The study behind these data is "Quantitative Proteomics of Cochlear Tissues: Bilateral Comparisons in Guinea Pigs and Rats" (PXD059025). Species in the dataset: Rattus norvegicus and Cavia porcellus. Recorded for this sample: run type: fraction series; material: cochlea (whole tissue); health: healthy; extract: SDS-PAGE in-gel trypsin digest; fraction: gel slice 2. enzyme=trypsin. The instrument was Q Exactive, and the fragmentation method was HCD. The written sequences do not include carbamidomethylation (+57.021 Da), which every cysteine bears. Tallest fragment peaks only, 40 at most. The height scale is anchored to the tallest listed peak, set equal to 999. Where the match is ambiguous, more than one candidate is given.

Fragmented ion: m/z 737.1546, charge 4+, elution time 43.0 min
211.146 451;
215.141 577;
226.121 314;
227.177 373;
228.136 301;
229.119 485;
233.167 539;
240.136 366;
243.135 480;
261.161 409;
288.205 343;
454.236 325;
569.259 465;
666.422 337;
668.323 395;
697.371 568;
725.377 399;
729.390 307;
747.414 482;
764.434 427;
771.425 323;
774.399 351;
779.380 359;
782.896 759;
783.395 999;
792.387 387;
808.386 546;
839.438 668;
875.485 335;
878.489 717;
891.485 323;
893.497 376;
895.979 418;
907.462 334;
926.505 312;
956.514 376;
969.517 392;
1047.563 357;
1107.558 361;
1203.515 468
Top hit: RLSPQDKPIFLPVEDTSFQWVDSLK [tentative, 60%]
Fragment matches:
697.371,b6
729.390,y6-H2O
747.414,y6